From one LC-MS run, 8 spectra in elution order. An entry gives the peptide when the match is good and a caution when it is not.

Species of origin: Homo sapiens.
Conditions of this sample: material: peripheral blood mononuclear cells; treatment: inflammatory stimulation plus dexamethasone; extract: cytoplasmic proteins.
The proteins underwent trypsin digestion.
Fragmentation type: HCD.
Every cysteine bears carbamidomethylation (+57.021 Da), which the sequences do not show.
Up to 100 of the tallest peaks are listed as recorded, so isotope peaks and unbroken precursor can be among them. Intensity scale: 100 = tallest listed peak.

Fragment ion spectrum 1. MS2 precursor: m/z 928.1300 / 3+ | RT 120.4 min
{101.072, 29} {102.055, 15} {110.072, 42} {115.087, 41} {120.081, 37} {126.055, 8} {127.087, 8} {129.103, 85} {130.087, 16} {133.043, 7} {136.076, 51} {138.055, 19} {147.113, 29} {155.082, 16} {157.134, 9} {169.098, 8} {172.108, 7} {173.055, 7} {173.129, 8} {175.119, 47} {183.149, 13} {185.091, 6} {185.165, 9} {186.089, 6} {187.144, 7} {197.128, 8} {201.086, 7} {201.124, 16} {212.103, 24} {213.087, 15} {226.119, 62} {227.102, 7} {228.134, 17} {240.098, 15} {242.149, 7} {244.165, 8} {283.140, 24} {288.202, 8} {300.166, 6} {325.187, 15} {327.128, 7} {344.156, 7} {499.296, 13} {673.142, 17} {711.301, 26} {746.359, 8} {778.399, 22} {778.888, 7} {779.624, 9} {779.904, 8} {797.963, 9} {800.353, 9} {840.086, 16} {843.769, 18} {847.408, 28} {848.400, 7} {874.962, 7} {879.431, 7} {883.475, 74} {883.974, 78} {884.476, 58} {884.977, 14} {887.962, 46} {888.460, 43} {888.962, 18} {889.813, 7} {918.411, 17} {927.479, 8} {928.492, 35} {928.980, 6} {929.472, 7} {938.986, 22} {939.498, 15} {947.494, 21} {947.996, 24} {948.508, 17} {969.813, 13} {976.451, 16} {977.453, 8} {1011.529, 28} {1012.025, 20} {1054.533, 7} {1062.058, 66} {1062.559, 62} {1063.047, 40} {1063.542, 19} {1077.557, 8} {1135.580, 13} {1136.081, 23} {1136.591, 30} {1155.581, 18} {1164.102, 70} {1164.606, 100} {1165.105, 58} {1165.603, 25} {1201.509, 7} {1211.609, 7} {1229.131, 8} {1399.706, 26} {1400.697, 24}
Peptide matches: {"DGGPQGFTQQPLRPNLVETSCPNIR as its M+1 isotope": "90%"}
Taxon: Homo sapiens
What each peak is: 175.119 (y1); 288.202 (y2); 499.296 (y4); 746.359 (y6); 847.408 (y7); 976.451 (y8); 1399.706 (y12); 778.399 (y13^2); 883.475 (y15^2); 947.494 (y16^2); 1011.529 (y17^2); 1062.058 (y18^2); 1135.580 (y19^2); 1164.102 (y20^2); 173.055 (b2); 327.128 (b4); 874.962 (y15-17^2); 938.986 (y16-17^2); 1155.581 (y20-17^2); 212.103 (int. GGP); 283.140 (int. GPQ); 325.187 (int. PNL); 101.072 (imm. Q); 102.055 (imm. E); 120.081 (imm. F); 133.043 (imm. C(cam)); 883.974 (y15^2 iso1); 884.476 (y15^2 iso2); 884.977 (y15^2 iso3); 947.996 (y16^2 iso1); 977.453 (y8 iso1); 1012.025 (y17^2 iso1); 1062.559 (y18^2 iso1); 1136.081 (y19^2 iso1); 1136.591 (y19^2 iso2); 1164.606 (y20^2 iso1); 1165.105 (y20^2 iso2); 1165.603 (y20^2 iso3)

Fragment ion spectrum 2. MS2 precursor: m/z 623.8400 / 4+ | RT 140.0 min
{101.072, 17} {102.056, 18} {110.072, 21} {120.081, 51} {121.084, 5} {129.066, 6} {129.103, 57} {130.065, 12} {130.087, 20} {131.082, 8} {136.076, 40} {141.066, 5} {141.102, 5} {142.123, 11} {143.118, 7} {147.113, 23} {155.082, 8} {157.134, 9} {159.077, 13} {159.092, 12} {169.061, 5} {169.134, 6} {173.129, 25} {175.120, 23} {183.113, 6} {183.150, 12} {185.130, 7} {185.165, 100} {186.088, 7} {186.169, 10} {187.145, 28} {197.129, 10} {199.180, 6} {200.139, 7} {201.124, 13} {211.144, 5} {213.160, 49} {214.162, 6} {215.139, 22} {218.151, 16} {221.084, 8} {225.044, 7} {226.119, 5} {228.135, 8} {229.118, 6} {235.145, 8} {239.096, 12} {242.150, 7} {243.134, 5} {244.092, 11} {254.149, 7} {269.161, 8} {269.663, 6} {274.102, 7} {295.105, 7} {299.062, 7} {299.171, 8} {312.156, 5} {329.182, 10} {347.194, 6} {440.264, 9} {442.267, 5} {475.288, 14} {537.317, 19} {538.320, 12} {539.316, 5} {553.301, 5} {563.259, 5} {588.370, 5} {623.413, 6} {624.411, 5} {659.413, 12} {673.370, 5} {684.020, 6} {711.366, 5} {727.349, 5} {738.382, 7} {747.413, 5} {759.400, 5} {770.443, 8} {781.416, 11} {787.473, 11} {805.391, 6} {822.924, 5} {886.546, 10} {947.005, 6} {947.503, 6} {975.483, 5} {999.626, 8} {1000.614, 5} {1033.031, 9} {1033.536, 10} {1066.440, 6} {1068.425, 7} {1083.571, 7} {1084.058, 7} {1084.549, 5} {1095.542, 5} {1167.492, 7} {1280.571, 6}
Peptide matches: {"IVITGDADIDHDQVLVQAIKEAK as its M+1 isotope": "90%"}
Taxon: Homo sapiens
What each peak is: 147.113 (y1); 218.151 (y2); 347.194 (y3); 475.288 (y4); 588.370 (y5); 659.413 (y6); 787.473 (y7); 886.546 (y8); 999.626 (y9); 947.005 (y17^2); 1033.031 (y19^2); 1083.571 (y20^2); 213.160 (b2); 129.103 (y1-18); 130.087 (y1-17); 200.139 (y2-18); 201.124 (y2-17); 329.182 (y3-18); 770.443 (y7-17); 185.165 (a2); 244.092 (int. GDA); 274.102 (int. TGD); 299.171 (int. VQA); 442.267 (int. AIKE); 101.072 (imm. Q); 102.056 (imm. E); 110.072 (imm. H); 186.169 (a2 iso1); 214.162 (b2 iso1); 947.503 (y17^2 iso1); 1033.536 (y19^2 iso1)

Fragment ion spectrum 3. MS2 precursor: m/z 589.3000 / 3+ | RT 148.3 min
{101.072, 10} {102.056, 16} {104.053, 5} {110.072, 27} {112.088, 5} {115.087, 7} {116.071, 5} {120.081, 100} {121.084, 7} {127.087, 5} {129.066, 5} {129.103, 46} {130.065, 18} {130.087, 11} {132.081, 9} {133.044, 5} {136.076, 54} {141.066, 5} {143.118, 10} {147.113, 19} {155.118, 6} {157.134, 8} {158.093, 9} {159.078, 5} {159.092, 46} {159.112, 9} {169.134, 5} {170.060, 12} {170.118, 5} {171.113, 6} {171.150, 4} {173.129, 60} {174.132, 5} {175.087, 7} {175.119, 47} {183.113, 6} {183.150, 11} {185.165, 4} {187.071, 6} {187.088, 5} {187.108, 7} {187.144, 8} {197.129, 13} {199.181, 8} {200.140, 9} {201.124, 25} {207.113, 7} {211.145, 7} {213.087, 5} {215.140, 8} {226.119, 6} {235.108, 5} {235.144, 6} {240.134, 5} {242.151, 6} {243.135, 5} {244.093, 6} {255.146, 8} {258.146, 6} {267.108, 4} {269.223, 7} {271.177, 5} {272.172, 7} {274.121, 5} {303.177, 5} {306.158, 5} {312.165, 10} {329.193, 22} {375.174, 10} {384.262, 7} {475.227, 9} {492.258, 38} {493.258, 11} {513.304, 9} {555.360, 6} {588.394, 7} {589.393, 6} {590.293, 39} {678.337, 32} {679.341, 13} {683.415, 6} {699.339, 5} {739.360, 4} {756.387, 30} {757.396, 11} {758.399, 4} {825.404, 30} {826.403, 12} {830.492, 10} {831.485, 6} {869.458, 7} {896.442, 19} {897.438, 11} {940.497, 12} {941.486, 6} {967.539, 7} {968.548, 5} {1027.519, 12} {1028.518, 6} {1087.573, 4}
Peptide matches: {"KAALEQDLAFWYGPR as its M+1 isotope": "85%"}
Taxon: Homo sapiens
What each peak is: 175.119 (y1); 272.172 (y2); 329.193 (y3); 492.258 (y4); 678.337 (y5); 825.404 (y6); 896.442 (y7); 200.140 (b2); 271.177 (b3); 384.262 (b4); 513.304 (b5); 756.387 (b7); 1087.573 (b10); 158.093 (y1-17); 255.146 (y2-17); 312.165 (y3-17); 475.227 (y4-17); 183.113 (b2-17); 127.087 (b3-18^2); 739.360 (b7-17); 215.140 (int. LE-28); 243.135 (int. LE); 244.093 (int. QD); 101.072 (imm. Q); 102.056 (imm. E); 112.088 (imm. R-17); 120.081 (imm. F); 136.076 (imm. Y); 159.092 (imm. W); 121.084 (imm. F iso1); 493.258 (y4 iso1); 679.341 (y5 iso1); 757.396 (b7 iso1); 758.399 (b7 iso2); 826.403 (y6 iso1); 897.438 (y7 iso1)

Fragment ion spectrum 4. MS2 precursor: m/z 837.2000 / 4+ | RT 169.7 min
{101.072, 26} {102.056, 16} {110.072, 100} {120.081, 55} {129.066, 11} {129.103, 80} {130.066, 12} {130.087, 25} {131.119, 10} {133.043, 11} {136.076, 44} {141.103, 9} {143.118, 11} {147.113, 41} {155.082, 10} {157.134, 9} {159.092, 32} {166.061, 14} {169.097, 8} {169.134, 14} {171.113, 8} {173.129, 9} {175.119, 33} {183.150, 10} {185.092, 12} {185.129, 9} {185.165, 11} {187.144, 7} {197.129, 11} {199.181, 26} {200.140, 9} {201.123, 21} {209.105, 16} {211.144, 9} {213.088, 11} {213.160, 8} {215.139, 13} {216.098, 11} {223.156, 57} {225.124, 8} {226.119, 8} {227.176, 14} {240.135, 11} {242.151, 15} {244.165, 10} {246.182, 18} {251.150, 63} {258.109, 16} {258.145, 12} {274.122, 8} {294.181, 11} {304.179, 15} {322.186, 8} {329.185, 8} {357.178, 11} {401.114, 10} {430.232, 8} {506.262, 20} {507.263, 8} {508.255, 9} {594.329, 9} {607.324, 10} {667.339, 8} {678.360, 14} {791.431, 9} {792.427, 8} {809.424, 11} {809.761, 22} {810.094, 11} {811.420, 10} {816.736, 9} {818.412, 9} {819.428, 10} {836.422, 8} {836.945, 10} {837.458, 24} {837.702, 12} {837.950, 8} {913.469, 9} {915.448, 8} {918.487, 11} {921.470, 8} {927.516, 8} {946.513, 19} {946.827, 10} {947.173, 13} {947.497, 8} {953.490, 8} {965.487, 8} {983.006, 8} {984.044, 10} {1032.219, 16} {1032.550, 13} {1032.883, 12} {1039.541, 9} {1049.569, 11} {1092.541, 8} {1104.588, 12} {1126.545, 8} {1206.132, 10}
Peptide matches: {"HLAGEVAKEWQ(+0.98)ELDDAEKVQREPLLTLVK": "45%", "HLAGEVAKEWQELDDAEKVQREPLLTLVK as its M+1 isotope": "35%", "HLAGEVAKEWQELDDAEKVQ(+0.98)REPLLTLVK": "5%"}
Taxon: Homo sapiens
What each peak is for the leading candidate: 147.113 (y1); 246.182 (y2); 927.516 (y16^2); 984.044 (y17^2); 1206.132 (y20^2); 251.150 (b2); 322.186 (b3); 508.255 (b5); 607.324 (b6); 678.360 (b7); 129.103 (y1-18); 130.087 (y1-17); 1104.588 (y19-17^2); 304.179 (b3-18); 223.156 (a2); 242.151 (int. LAG); 258.109 (int. AGE); 329.185 (int. AKE); 357.178 (int. AGEV); 101.072 (imm. Q); 102.056 (imm. E); 110.072 (imm. H); 159.092 (imm. W)

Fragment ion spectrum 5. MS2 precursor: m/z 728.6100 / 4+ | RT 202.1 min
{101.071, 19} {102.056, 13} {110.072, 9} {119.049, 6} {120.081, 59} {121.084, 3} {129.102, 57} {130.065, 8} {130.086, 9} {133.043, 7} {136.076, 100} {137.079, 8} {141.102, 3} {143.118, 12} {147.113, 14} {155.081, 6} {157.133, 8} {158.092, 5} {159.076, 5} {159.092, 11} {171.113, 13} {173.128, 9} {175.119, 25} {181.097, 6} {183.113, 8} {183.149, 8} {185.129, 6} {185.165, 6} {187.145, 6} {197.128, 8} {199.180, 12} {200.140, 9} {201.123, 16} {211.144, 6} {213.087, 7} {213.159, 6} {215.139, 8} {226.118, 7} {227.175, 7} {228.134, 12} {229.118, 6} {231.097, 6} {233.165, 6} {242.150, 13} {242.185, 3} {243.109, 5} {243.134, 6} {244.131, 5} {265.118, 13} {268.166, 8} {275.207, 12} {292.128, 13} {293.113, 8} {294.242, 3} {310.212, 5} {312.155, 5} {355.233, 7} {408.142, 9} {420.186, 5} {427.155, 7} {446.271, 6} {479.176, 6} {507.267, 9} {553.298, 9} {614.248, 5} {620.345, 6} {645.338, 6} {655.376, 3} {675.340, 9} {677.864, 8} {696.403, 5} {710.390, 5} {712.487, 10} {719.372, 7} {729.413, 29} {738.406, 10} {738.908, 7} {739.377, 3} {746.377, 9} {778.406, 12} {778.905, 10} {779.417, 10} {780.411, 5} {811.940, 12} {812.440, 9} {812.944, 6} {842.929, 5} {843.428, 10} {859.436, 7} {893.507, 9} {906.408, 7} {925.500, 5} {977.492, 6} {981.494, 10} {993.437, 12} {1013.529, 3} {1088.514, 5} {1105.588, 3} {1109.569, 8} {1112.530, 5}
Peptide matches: {"YEDAYQYQNIFGPLVKLEADYDKK as its M+1 isotope": "85%"}
Taxon: Homo sapiens
What each peak is: 147.113 (y1); 275.207 (y2); 553.298 (y4); 981.494 (y8); 1109.569 (y9); 738.406 (y13^2); 811.940 (y14^2); 925.500 (y16^2); 293.113 (b2); 408.142 (b3); 479.176 (b4); 129.102 (y1-18); 130.086 (y1-17); 265.118 (a2); 268.166 (int. GPL); 310.212 (int. PLV); 420.186 (int. QYQ); 101.071 (imm. Q); 102.056 (imm. E); 120.081 (imm. F); 136.076 (imm. Y); 121.084 (imm. F iso1); 137.079 (imm. Y iso1); 738.908 (y13^2 iso1); 812.440 (y14^2 iso1); 812.944 (y14^2 iso2)

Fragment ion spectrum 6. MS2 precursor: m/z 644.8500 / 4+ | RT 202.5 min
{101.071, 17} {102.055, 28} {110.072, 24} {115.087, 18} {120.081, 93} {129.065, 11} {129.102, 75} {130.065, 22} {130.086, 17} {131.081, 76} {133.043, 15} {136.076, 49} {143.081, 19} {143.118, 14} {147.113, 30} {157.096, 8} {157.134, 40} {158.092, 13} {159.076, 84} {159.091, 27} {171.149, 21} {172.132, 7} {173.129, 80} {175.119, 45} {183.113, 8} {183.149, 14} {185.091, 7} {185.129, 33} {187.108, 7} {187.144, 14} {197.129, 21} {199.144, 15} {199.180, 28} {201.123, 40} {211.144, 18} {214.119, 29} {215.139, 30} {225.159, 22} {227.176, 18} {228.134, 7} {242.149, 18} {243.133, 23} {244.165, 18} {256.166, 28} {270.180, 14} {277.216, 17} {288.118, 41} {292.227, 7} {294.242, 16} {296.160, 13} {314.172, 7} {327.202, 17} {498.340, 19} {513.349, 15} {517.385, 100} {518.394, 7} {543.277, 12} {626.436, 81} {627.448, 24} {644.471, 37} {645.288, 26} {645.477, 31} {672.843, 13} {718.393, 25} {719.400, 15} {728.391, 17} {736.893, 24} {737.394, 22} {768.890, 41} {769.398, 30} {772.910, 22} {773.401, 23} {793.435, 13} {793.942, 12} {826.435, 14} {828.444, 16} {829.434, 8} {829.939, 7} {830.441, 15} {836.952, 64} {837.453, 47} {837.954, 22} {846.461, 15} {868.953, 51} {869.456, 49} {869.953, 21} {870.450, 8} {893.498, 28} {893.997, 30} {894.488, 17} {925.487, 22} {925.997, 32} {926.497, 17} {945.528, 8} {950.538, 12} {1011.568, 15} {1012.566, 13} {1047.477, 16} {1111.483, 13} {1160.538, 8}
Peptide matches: {"SAELAAALLSIYM(+15.99)ERAEDLPLRK": "99%"}
Taxon: Homo sapiens
What each peak is: 147.113 (y1); 513.349 (y4); 626.436 (y5); 768.890 (y12^2); 868.953 (y14^2); 925.487 (y15^2); 830.441 (y22^3); 159.076 (b2); 288.118 (b3); 543.277 (b6); 129.102 (y1-18); 130.086 (y1-17); 736.893 (y12-64^2); 836.952 (y14-64^2); 893.498 (y15-64^2); 131.081 (a2); 214.119 (int. AAA); 256.166 (int. LAA); 296.160 (int. AEL-18); 314.172 (int. AEL); 327.202 (int. LAAA); 102.055 (imm. E); 136.076 (imm. Y); 737.394 (y12-64^2 iso1); 769.398 (y12^2 iso1); 837.453 (y14-64^2 iso1); 837.954 (y14-64^2 iso2); 869.456 (y14^2 iso1); 869.953 (y14^2 iso2); 870.450 (y14^2 iso3); 893.997 (y15-64^2 iso1)

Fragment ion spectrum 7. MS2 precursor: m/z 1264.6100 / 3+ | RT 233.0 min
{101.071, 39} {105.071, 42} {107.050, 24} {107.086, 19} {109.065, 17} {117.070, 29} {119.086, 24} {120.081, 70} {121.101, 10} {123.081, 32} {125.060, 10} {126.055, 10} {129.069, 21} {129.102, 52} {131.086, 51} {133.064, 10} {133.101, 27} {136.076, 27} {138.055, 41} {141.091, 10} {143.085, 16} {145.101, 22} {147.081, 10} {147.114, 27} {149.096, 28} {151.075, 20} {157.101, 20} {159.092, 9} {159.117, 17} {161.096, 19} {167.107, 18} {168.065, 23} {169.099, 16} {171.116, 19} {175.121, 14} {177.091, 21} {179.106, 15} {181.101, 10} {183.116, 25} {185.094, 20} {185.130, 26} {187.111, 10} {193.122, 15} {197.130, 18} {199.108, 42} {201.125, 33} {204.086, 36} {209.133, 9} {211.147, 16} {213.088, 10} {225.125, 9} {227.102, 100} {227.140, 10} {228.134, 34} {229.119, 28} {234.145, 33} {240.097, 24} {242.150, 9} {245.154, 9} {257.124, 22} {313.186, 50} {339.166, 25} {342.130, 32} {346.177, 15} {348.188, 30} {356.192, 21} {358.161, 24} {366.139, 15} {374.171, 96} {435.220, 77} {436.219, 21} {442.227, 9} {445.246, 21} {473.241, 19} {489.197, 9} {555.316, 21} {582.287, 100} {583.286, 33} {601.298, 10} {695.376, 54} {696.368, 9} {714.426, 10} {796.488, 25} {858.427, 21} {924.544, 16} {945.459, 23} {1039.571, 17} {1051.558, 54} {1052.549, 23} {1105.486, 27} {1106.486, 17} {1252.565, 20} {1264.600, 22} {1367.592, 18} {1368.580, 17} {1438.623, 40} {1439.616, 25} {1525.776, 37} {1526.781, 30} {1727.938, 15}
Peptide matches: {"LAQLEKLQDEELDPEFVQQVADFCSYIFSNSK as its M+1 isotope": "85%"}
What each peak is: 147.114 (y1); 234.145 (y2); 348.188 (y3); 435.220 (y4); 582.287 (y5); 695.376 (y6); 858.427 (y7); 945.459 (y8); 473.241 (y8^2); 1105.486 (y9); 1252.565 (y10); 1367.592 (y11); 1438.623 (y12); 185.130 (b2); 313.186 (b3); 555.316 (b5); 796.488 (b7); 924.544 (b8); 1039.571 (b9); 1525.776 (b13); 129.102 (y1-18); 342.130 (int. DPE); 356.192 (int. VQQ); 358.161 (int. ELD); 374.171 (int. PEF); 442.227 (int. AQLE); 489.197 (int. DPEF); 601.298 (int. PEFVQ); 101.071 (imm. Q); 120.081 (imm. F); 136.076 (imm. Y); 436.219 (y4 iso1); 583.286 (y5 iso1); 1106.486 (y9 iso1); 1439.616 (y12 iso1); 1526.781 (b13 iso1)

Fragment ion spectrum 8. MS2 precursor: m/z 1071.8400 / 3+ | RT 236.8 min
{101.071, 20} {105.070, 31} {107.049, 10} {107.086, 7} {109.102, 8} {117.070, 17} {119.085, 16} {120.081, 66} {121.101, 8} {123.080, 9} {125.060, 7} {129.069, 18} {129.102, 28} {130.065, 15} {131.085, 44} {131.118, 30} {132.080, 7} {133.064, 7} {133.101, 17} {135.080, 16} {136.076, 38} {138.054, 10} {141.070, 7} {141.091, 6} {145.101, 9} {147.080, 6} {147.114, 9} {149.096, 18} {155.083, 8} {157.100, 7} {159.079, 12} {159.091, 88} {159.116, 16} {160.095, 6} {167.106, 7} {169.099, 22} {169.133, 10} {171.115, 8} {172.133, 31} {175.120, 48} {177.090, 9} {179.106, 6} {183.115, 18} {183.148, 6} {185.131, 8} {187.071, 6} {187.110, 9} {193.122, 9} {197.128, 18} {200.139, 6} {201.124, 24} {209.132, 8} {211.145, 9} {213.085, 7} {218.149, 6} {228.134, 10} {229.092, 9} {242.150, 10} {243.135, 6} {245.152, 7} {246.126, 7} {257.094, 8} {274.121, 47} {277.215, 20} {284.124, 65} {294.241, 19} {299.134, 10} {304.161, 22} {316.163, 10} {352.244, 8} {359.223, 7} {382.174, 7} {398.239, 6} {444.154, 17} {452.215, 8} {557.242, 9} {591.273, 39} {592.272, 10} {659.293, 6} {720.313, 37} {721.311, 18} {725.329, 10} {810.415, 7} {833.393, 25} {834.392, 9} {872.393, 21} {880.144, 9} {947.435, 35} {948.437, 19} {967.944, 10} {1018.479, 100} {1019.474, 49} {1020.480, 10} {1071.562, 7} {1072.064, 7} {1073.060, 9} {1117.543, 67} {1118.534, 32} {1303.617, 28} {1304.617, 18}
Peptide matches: {"ICPADPAFFSFINNSDLWVANIETGEER as its M+1 isotope": "85%"}
Taxon: Homo sapiens
What each peak is: 175.120 (y1); 304.161 (y2); 591.273 (y5); 720.313 (y6); 833.393 (y7); 947.435 (y8); 1018.479 (y9); 1117.543 (y10); 1303.617 (y11); 274.121 (b2); 557.242 (b5); 725.329 (b7); 872.393 (b8); 246.126 (a2); 284.124 (int. PAD); 316.163 (int. PAF); 382.174 (int. FFS); 398.239 (int. VANI); 444.154 (int. CPAD); 452.215 (int. PADPA); 120.081 (imm. F); 159.091 (imm. W); 160.095 (imm. W iso1); 592.272 (y5 iso1); 721.311 (y6 iso1); 834.392 (y7 iso1); 948.437 (y8 iso1); 1019.474 (y9 iso1); 1020.480 (y9 iso2); 1304.617 (y11 iso1)